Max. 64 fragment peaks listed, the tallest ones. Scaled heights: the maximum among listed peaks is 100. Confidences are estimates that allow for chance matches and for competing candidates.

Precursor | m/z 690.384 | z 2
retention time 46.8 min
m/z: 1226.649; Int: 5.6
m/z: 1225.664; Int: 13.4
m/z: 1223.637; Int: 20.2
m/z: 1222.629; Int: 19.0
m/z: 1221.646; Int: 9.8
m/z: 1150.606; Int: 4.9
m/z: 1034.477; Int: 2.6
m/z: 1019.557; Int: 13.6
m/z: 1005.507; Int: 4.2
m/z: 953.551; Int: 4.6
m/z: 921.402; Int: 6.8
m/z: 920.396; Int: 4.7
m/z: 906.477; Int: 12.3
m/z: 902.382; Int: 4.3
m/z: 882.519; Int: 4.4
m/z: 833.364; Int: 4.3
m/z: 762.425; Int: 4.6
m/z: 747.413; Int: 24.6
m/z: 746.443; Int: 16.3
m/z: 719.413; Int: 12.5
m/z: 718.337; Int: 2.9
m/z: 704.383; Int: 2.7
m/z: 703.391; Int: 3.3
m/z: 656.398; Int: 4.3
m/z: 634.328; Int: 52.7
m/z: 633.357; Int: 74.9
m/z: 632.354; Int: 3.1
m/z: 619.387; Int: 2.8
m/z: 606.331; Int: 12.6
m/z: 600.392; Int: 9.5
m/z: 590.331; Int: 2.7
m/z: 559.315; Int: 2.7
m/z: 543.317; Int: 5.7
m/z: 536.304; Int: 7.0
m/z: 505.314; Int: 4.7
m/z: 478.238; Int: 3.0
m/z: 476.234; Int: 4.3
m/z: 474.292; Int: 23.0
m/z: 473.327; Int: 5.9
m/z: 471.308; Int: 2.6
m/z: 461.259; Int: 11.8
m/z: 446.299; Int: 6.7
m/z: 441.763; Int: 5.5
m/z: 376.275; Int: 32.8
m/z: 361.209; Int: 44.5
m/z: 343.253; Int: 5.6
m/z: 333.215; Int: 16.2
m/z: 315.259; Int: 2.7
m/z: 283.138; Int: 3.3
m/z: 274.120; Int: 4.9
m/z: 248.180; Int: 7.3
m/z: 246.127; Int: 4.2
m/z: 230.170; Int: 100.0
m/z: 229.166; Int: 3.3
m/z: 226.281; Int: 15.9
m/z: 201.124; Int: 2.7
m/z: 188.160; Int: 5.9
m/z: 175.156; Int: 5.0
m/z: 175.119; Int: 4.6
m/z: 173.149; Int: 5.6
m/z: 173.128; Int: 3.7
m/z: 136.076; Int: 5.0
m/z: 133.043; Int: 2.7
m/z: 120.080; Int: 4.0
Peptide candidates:
- [TMT6plex]-MIC[Carbamidomethyl]LPC[Carbamidomethyl]K[TMT6plex] - 99%
Modifications: a TMT 6/10/11-plex tag on the N-terminus, carbamidomethylation on C3, carbamidomethylation on C6 and a TMT 6/10/11-plex tag on K7; Molecular formula: C54[13C]8H108N12[15N]2O14S3; Calculated monoisotopic mass: 1378.7541 Da; Neutral mass: 1378.753 Da; Residues whose order the peaks leave open: none
Peaks accounted for: 376.275 y1; 536.304 y2; 633.357 y3; 746.443 y4; 906.477 y5; 1019.557 y6; 361.209 b1; 474.292 b2; 634.328 b3; 747.413 b4; 333.215 a1; 446.299 a2; 606.331 a3; 719.413 a4; 246.127 internal IC[Carbamidomethyl]-CO; 274.120 internal IC[Carbamidomethyl]; 133.043 immonium C(cam); 230.170 intact tag

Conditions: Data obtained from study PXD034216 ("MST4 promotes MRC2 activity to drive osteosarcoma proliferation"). Material from Homo sapiens was analysed. Recorded for this sample: strain: SaOS-2; material: osteosarcoma cells; tmt mix: MST4 overexpression and empty vector control, three replicates each. For digestion, trypsin was used. Instrument = Orbitrap Fusion; fragmentation = HCD.